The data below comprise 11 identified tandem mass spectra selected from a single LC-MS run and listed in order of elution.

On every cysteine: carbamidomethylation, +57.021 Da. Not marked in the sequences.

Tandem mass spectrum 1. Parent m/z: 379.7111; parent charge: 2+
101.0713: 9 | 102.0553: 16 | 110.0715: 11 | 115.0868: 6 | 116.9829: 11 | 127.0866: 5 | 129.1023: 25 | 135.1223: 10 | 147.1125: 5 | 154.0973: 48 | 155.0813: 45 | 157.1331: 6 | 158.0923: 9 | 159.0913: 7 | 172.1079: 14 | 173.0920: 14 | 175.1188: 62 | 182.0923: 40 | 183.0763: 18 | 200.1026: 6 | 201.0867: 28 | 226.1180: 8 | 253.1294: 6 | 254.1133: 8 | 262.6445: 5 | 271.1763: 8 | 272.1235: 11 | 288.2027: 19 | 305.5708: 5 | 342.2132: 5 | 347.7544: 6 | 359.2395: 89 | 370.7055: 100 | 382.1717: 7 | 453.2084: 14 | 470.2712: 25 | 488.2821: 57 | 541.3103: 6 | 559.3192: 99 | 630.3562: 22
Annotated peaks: 175.12 -> y1, 288.20 -> y2, 359.24 -> y3, 488.28 -> y4, 559.32 -> y5, 630.36 -> y6, 200.10 -> b2, 158.09 -> y1-NH3, 271.18 -> y2-NH3, 342.21 -> y3-NH3, 470.27 -> y4-H2O, 541.31 -> y5-H2O, 182.09 -> b2-H2O, 183.08 -> b2-NH3, 253.13 -> b3-H2O, 254.11 -> b3-NH3, 382.17 -> b4-H2O, 453.21 -> b5-H2O, 101.07 -> a1, 172.11 -> a2, 370.71 -> parent-H2O^2+, 173.09 -> int. AE-CO, 201.09 -> int. AE, 272.12 -> int. AAE, 102.06 -> immonium E
Candidates, best first:
#1 QAAEAIR	99%
PTMs: none | Molecular formula: C31H55N11O11 | Bond coverage: 6 of 6 | Protein's organism: Mus musculus | Neutral mass: 757.408 Da | Order not shown by the fragments: none

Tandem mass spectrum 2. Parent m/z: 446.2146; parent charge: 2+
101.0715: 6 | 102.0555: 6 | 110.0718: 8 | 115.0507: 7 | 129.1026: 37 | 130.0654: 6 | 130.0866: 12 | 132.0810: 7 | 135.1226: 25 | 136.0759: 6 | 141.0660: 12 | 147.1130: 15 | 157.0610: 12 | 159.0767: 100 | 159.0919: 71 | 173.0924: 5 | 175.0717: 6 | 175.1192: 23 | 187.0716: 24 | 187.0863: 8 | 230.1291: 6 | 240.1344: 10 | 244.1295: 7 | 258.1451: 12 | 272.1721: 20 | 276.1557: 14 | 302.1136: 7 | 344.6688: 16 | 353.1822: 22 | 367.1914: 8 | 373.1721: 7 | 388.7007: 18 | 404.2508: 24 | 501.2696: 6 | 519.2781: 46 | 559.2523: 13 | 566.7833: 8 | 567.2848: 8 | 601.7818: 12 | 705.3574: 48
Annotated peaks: 147.11 -> y1, 276.16 -> y2, 404.25 -> y3, 519.28 -> y4, 705.36 -> y5, 353.18 -> y5^2+, 388.70 -> y6^2+, 187.07 -> b2, 129.10 -> y1-H2O, 130.09 -> y1-NH3, 258.15 -> y2-H2O, 501.27 -> y4-H2O, 344.67 -> y5-NH3^2+, 159.08 -> a2, 244.13 -> int. DK, 302.11 -> int. WD, 373.17 -> int. DKE, 559.25 -> int. WDKE, 102.06 -> immonium E, 159.09 -> immonium W
Candidates, best first:
#1 DAWDKEK	99%
PTMs: none | Molecular formula: C39H58N10O14 | Bond coverage: 6 of 6 | Protein's organism: Mus musculus | Neutral mass: 890.415 Da | Order not shown by the fragments: none

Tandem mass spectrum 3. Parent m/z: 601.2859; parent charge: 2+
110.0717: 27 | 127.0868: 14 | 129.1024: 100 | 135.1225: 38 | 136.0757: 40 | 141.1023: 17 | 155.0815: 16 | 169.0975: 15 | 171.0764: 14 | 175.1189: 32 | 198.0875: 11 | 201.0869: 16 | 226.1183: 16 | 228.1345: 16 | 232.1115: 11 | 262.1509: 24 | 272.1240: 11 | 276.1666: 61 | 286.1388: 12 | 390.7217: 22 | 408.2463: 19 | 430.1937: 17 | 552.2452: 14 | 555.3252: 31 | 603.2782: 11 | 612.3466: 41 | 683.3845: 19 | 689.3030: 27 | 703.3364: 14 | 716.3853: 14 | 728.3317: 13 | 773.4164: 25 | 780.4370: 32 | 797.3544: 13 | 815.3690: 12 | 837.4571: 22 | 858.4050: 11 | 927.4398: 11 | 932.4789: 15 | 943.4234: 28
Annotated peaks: 552.25 -> y5, 689.30 -> y6, 286.14 -> b3, 129.10 -> y1-H2O, 110.07 -> immonium H
Candidates, best first:
#1 GDLNIHSASCK	90%
PTMs: only the fixed ones | Molecular formula: C48H80N16O18S | Bond coverage: 3 of 10 | Protein's organism: Mus musculus | Neutral mass: 1200.557 Da | Order not shown by the fragments: G1-L3, N4-I5, S7-K11

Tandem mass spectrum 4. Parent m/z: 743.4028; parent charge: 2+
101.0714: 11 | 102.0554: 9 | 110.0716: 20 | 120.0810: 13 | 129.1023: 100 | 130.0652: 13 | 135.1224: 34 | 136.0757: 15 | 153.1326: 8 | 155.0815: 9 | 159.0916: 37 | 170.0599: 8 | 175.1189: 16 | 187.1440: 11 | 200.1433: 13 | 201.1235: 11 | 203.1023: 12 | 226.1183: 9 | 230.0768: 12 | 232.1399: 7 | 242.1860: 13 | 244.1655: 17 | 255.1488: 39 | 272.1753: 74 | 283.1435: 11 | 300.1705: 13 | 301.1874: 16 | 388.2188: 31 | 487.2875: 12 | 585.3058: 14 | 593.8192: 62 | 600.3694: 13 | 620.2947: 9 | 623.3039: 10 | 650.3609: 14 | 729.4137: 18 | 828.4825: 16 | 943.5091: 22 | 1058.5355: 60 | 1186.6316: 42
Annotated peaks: 244.17 -> y2, 301.19 -> y3, 388.22 -> y4, 487.29 -> y5, 600.37 -> y6, 729.41 -> y7, 828.48 -> y8, 943.51 -> y9, 1058.54 -> y10, 1186.63 -> y11, 593.82 -> y11^2+, 650.36 -> y12^2+, 300.17 -> b2, 129.10 -> y1-H2O, 585.31 -> y11-NH3^2+, 272.18 -> a2, 155.08 -> int. GP, 242.19 -> int. LK, 102.06 -> immonium E, 159.09 -> immonium W
Candidates, best first:
#1 WLKDDVELVSGPK	99%
PTMs: none | Molecular formula: C68H108N16O21 | Bond coverage: 11 of 12 | Protein's organism: Mus musculus | Neutral mass: 1484.791 Da | Order not shown by the fragments: P12-K13

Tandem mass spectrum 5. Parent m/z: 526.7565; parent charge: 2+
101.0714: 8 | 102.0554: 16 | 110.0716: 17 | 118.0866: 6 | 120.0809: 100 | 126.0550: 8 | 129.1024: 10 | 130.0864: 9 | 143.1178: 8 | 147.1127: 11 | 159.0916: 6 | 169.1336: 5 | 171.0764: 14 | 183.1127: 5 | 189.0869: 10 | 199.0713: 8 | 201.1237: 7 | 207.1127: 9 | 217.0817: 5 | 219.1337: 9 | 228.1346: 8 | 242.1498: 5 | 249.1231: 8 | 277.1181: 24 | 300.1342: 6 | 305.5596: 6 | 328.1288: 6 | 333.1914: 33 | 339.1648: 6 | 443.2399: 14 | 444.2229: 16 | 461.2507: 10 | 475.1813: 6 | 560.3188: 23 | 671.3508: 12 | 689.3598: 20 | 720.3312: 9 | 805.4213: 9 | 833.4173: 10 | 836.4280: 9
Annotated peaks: 147.11 -> y1, 333.19 -> y2, 461.25 -> y3, 560.32 -> y4, 689.36 -> y5, 836.43 -> y6, 217.08 -> b2, 129.10 -> y1-H2O, 130.09 -> y1-NH3, 443.24 -> y3-H2O, 444.22 -> y3-NH3, 671.35 -> y5-H2O, 199.07 -> b2-H2O, 475.18 -> b4-H2O, 102.06 -> a1, 189.09 -> a2, 228.13 -> int. VQ, 249.12 -> int. FE-CO, 277.12 -> int. FE, 101.07 -> immonium Q, 120.08 -> immonium F, 159.09 -> immonium W
Candidates, best first:
#1 ESFEVQWK	99%
PTMs: none | Molecular formula: C49H69N11O15 | Bond coverage: 6 of 7 | Protein's organism: Mus musculus | Neutral mass: 1051.498 Da | Order not shown by the fragments: E1-S2

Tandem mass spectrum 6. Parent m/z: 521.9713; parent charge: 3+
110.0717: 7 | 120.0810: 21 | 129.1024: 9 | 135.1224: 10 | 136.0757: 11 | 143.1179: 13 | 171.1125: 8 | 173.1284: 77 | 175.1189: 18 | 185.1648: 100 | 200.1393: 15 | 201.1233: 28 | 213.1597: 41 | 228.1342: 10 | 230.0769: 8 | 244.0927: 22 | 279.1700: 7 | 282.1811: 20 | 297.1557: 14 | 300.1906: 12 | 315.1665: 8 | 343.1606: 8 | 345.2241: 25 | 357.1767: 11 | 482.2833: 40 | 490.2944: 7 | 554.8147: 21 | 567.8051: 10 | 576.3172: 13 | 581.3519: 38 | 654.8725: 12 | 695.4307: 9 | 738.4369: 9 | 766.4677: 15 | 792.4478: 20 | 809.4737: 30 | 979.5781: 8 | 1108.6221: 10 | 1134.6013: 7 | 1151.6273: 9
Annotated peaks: 175.12 -> y1, 979.58 -> y8, 490.29 -> y8^2+, 213.16 -> b2, 185.16 -> a2, 244.09 -> int. ADG, 282.18 -> int. IVS-H2O, 300.19 -> int. IVS, 110.07 -> immonium H
Candidates, best first:
#1 VIVSADGRVLHIER	90%
PTMs: none | Molecular formula: C68H118N22O20 | Bond coverage: 3 of 13 | Protein's organism: Mus musculus | Neutral mass: 1562.892 Da | Order not shown by the fragments: V1-I2, V3-D6, G7-E13

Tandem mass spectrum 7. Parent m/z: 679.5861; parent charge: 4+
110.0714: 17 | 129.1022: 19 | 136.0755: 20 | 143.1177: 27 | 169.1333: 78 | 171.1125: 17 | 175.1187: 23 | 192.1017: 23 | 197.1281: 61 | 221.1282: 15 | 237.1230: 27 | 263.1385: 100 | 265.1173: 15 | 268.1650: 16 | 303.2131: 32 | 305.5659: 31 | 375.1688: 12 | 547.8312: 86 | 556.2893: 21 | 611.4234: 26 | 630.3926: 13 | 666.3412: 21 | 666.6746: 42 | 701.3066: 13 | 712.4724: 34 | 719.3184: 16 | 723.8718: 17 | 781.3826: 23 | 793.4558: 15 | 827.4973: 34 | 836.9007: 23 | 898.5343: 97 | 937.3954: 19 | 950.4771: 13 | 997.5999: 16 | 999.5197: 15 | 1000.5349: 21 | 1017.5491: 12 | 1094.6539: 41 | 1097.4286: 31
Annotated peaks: 175.12 -> y1, 303.21 -> y2, 630.39 -> y5, 793.46 -> y6, 1017.55 -> y8, 723.87 -> y13^2+, 781.38 -> y14^2+, 950.48 -> y17^2+, 666.34 -> y18^3+, 375.17 -> b3, 719.32 -> b6, 836.90 -> y15-NH3^2+, 701.31 -> b6-H2O, 110.07 -> immonium H, 136.08 -> immonium Y, 666.67 -> y18^3+ isotope
Candidates, best first:
#1 CTLAWSPPLQDGGSDISHYVVEKR	90%
PTMs: only the fixed ones | Molecular formula: C119H183N33O38S | Bond coverage: 10 of 23 | Protein's organism: Mus musculus | Neutral mass: 2714.315 Da | Order not shown by the fragments: C1-L3, A4-S6, P8-Q10, G12-I16, S17-H18, V20-E22

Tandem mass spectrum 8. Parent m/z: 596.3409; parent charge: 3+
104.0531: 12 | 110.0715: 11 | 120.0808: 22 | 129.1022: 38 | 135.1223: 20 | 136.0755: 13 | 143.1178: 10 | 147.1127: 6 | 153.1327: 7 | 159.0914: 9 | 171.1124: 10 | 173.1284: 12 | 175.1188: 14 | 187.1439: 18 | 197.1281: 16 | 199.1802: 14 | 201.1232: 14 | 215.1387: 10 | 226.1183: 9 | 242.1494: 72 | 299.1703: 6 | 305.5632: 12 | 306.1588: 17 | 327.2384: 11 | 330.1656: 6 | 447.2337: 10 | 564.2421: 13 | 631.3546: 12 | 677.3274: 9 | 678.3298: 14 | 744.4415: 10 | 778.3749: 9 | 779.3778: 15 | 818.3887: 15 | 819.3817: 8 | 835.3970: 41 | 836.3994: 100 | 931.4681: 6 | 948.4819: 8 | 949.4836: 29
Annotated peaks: 147.11 -> y1, 447.23 -> y4, 631.35 -> y6, 744.44 -> y7, 129.10 -> y1-H2O, 226.12 -> b2-H2O, 159.09 -> immonium W
Candidates, best first:
#1 DKNTELKTLLAIGGWK	90%
PTMs: none | Molecular formula: C81H135N21O24 | Bond coverage: 4 of 15 | Protein's organism: Mus musculus | Neutral mass: 1786.001 Da | Order not shown by the fragments: D1-L9, A11-I12, G13-W15
Probable second peptide in the scan: AGLLGTLEEMR, 2+, precursor 595.32. Ions: 175.12 -> y1, 242.15 -> b3, 306.16 -> y2, 564.24 -> y4, 677.33 -> y5, 778.37 -> y6, 835.40 -> y7, 948.48 -> y8

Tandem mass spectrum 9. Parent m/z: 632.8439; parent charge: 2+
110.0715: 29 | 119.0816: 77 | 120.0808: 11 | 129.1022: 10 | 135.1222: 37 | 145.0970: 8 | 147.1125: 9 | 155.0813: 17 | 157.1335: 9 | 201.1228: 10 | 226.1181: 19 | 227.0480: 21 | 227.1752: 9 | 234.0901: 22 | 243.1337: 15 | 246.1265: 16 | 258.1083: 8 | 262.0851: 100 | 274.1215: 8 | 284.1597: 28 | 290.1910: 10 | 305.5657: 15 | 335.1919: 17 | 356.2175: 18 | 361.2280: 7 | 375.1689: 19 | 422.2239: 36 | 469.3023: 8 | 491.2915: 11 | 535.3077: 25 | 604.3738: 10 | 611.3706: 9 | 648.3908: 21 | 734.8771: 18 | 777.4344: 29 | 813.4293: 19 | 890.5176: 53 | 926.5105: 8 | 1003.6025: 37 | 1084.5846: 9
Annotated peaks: 147.11 -> y1, 335.19 -> y3, 422.22 -> y4, 535.31 -> y5, 648.39 -> y6, 777.43 -> y7, 890.52 -> y8, 1003.60 -> y9, 262.09 -> b2, 375.17 -> b3, 129.10 -> y1-H2O, 234.09 -> a2, 201.12 -> int. LS, 227.18 -> int. IL, 243.13 -> int. LE, 246.13 -> int. CI-CO, 274.12 -> int. CI, 356.22 -> int. ILE, 469.30 -> int. ILEI
Candidates, best first:
#1 TCILEILSSTK	99%
PTMs: only the fixed ones | Molecular formula: C54H97N13O19S | Bond coverage: 8 of 10 | Protein's organism: Mus musculus | Neutral mass: 1263.673 Da | Order not shown by the fragments: T1-C2, S9-T10

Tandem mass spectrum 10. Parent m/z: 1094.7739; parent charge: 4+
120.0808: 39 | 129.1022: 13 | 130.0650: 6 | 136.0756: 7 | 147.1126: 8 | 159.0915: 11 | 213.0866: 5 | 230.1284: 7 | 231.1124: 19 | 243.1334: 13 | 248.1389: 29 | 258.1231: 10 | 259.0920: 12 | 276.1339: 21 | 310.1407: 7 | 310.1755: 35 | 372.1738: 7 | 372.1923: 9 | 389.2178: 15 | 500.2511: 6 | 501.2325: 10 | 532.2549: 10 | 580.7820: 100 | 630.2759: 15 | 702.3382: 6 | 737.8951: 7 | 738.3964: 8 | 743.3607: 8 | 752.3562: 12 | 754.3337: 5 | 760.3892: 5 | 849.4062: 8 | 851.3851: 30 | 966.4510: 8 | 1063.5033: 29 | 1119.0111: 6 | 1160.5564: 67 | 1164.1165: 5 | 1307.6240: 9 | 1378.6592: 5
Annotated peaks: 147.11 -> y1, 310.18 -> y2, 752.36 -> y7, 966.45 -> y9, 1063.50 -> y10, 532.25 -> y10^2+, 1160.56 -> y11, 580.78 -> y11^2+, 1307.62 -> y12, 1378.66 -> y13, 276.13 -> b2, 389.22 -> b3, 760.39 -> b6, 129.10 -> y1-H2O, 258.12 -> b2-H2O, 372.19 -> b3-NH3, 500.25 -> b4-H2O, 501.23 -> b4-NH3, 630.28 -> b5-NH3, 743.36 -> b6-NH3, 1119.01 -> b18-H2O^2+, 248.14 -> a2, 213.09 -> int. PD, 243.13 -> int. LE, 259.09 -> int. EE, 310.14 -> int. PPD, 372.17 -> int. LEE, 120.08 -> immonium F, 136.08 -> immonium Y, 159.09 -> immonium W
Candidates, best first:
#1 QFLEELLTTQCDRFSQEEIKNMWAAFPPDVGGNVDYK	90%
PTMs: only the fixed ones | Molecular formula: C195H291N49O62S2 | Bond coverage: 11 of 36 | Neutral mass: 4375.066 Da | Order not shown by the fragments: Q1-F2, E4-L6, L7-A24, D29-V30, G31-D35

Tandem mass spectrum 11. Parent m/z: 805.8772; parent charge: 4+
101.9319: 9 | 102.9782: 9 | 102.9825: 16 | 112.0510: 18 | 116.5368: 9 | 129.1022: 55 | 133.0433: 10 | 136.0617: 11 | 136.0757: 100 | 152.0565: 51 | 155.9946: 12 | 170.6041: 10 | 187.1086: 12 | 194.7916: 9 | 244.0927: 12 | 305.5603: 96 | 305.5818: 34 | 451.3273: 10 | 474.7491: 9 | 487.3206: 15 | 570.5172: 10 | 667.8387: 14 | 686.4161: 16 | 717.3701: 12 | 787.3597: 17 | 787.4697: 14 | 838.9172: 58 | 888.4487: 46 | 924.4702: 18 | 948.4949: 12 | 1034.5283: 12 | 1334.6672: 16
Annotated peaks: 487.32 -> y4, 686.42 -> y6, 787.47 -> y7, 1034.53 -> y9, 1334.67 -> y12, 667.84 -> y12^2+, 717.37 -> y13^2+, 838.92 -> y15^2+, 888.45 -> y16^2+, 787.36 -> b8, 129.10 -> y1-H2O, 187.11 -> a2, 244.09 -> int. NE, 133.04 -> immonium C(cam), 136.08 -> immonium Y
Candidates, best first:
#1 VDKGDSGQYTCYAVNEVGKDSCTAQLNIK	90%
PTMs: only the fixed ones | Molecular formula: C134H214N38O50S2 | Bond coverage: 9 of 28 | Protein's organism: Mus musculus | Neutral mass: 3219.480 Da | Order not shown by the fragments: V1-Q8, Y9-A13, N15-E16, G18-D20, S21-C22, A24-Q25, L26-K29

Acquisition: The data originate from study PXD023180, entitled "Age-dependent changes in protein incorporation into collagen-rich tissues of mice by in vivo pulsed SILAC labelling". The sample comes from Mus musculus. Protease for the digest: trypsin. Acquired with HCD fragmentation.